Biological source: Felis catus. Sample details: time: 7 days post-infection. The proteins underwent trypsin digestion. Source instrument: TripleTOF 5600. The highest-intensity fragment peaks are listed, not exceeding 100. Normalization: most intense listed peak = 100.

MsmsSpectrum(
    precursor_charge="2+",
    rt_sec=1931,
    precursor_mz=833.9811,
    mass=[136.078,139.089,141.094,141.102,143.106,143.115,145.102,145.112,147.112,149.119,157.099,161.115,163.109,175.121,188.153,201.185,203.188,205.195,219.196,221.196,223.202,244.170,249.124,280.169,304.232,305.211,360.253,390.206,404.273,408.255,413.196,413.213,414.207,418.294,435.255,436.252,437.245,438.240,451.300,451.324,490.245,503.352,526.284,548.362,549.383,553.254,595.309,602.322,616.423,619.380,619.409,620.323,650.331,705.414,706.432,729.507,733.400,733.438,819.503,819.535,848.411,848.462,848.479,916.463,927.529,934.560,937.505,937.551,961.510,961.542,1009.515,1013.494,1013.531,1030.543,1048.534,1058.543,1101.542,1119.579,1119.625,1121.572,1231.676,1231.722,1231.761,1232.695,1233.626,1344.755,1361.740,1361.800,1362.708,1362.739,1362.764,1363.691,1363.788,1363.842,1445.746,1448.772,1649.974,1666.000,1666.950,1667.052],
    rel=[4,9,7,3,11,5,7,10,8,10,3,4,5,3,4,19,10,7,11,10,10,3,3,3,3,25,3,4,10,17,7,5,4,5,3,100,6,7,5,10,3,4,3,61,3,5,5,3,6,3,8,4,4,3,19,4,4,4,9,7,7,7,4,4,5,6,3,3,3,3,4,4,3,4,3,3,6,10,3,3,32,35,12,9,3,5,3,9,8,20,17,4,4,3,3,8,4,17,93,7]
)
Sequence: (itraq8)-MPSLDISAPK(itraq8) (0.99)
Mods: an iTRAQ 8-plex tag on the N-terminus and an iTRAQ 8-plex tag on K10
Calculated mass: 1665.9585 Da
Mass error: -6.5 ppm
Share of listed intensity explained: 33%
Bond coverage: 7 of 9
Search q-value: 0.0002
Peak annotations: y1+ at 451.32 | y2+ at 548.36 | y3+ at 619.41 | y4+ at 706.43 | y5+ at 819.54 | y6+ at 934.56 | y9+ at 1231.72 | b1+ at 436.25 | b4+ at 733.44 | b5+ at 848.46 | b6+ at 961.54 | b8+ at 1119.63 | b3-H2O+ at 602.32 | b7-H2O+ at 1030.54 | a1+ at 408.26 | tag ion at 305.21